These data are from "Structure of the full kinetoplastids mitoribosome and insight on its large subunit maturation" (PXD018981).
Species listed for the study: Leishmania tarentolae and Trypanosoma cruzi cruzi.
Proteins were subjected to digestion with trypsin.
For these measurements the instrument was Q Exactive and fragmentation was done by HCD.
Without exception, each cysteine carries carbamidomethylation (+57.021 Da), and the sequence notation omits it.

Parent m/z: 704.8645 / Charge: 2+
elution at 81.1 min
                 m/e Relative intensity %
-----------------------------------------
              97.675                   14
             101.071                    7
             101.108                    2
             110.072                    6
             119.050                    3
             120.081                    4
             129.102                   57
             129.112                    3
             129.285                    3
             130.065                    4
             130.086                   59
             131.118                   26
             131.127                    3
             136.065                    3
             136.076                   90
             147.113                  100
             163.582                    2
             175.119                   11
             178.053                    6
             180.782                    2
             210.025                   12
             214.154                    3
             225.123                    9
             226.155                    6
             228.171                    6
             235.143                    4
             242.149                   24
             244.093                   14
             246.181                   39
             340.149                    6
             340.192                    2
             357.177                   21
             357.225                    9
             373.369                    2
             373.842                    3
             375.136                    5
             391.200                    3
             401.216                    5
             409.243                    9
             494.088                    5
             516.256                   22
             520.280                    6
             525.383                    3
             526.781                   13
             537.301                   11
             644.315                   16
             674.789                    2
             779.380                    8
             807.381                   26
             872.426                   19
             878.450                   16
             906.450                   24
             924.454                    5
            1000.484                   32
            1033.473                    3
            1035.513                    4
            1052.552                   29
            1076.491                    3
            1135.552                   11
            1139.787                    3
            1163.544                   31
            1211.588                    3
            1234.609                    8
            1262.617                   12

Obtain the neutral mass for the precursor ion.
Neutral mass = 2 × (m/z − 1.00728) = 1407.714 Da.

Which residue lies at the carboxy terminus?
Lysine, K.

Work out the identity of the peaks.
101.071,imm Q
101.108,imm K
120.081,imm F
129.102,y(1)-H2O
129.112,imm R
130.086,y(1)-NH3
136.076,imm Y
147.113,y(1)
214.154,a(2)
225.123,b(2)-NH3
228.171,y(2)-H2O
242.149,b(2)
244.093,int. QD
246.181,y(2)
340.149,b(3)-NH3
357.177,b(3)
391.200,y(6)-H2O^2+
409.243,y(3)
516.256,int. DPRF
520.280,y(4)-NH3
526.781,y(8)^2+
537.301,y(4)
644.315,int. PRFDQ
807.381,int. PRFDQY
872.426,b(7)
1000.484,b(8)
1052.552,y(8)
1135.552,a(9)
1163.544,b(9)
1262.617,b(10)

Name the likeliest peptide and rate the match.
LQDPRFDQYVK
Match probability: 99%

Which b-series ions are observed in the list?
b2, b3, b7, b8, b9 and b10.

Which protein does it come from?
Trichohyalin (LtaPh_2210000, A0A640KG94, Leishmania tarentolae), residues 35 to 45.